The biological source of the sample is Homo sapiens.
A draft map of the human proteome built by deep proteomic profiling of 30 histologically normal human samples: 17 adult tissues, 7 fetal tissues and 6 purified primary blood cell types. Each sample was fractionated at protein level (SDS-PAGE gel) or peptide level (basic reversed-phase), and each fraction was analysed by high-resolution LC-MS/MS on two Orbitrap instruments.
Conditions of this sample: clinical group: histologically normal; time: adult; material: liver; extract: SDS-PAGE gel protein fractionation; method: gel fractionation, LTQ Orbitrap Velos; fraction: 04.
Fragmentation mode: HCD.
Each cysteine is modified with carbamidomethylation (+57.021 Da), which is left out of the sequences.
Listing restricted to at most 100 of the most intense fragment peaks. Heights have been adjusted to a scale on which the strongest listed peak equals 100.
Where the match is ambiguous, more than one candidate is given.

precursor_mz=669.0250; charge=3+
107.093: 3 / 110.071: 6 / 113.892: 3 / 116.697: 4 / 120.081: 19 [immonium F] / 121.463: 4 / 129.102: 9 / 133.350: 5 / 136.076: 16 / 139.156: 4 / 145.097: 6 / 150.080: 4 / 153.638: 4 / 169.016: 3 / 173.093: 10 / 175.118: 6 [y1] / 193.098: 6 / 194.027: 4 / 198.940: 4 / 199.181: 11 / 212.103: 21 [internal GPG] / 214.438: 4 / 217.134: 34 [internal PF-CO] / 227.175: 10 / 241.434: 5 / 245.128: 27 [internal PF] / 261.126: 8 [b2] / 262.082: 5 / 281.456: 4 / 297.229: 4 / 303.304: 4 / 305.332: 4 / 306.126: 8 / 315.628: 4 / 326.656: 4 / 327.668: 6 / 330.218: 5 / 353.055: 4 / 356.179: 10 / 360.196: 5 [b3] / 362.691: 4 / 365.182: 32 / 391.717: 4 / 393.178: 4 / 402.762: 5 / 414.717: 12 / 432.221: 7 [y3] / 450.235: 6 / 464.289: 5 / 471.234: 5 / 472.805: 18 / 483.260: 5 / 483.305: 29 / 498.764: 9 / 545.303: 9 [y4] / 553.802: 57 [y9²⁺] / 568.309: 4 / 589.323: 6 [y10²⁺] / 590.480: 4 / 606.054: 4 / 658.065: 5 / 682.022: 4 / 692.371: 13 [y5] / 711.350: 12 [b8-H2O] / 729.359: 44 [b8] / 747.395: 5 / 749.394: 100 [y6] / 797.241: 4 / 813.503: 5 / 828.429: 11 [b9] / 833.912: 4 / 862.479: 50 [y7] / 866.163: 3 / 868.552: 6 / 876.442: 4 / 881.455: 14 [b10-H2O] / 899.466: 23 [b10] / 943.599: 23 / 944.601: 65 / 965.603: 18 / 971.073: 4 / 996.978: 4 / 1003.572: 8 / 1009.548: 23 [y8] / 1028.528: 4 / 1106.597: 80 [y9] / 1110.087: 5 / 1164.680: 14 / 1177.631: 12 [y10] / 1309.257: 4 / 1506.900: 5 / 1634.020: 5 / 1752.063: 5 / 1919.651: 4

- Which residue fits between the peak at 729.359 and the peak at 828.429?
  The separation is 99.070, consistent with valine (V) at residue mass 99.068.

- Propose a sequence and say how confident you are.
  IM[+15.9949]VGPGTGVAPFIGFIQER, very high